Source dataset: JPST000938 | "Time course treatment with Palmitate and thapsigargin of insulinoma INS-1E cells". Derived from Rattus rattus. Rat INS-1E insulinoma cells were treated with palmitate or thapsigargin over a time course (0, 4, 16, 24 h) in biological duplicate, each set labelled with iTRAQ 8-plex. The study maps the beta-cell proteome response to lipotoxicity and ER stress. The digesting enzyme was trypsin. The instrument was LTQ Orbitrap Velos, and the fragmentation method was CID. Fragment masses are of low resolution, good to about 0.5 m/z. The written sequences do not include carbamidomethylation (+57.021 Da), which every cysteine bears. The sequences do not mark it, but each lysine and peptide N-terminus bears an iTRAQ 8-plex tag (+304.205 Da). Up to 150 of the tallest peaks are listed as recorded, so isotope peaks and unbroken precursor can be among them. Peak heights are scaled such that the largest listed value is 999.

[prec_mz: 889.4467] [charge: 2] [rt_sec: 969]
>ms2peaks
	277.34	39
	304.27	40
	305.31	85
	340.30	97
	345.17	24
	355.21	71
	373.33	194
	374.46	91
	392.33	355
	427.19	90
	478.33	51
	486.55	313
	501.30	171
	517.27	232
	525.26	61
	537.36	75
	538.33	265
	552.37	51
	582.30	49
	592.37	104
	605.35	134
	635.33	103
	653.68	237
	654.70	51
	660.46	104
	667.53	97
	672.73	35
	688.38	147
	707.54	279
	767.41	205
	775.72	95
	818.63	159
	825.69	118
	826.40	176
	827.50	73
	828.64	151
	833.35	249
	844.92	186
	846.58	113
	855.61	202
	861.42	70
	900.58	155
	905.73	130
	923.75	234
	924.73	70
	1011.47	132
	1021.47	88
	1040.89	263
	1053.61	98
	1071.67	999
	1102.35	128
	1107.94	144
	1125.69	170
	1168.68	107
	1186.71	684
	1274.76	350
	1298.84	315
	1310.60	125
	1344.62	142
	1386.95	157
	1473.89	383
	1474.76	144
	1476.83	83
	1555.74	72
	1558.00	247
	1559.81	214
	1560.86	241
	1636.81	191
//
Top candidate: SLSDSESDDSK (0.98)
PTMs: only the fixed ones
Backbone bonds with an ion: 5 of 10
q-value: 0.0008
Stretches of unproven order: L2-S3, S5-E6, S7-D8, D9-K11
Fragment assignments:
y7: 1071.67
y8: 1186.71
b1: 392.33
b4: 707.54
y3: 653.68
b6: 923.75
y5: 855.61
b8: 1125.69
y10: 1386.95
y8-H2O: 1168.68
b3: 592.37
y7-H2O: 1053.61
b6 iso1: 924.73
y3 iso1: 654.70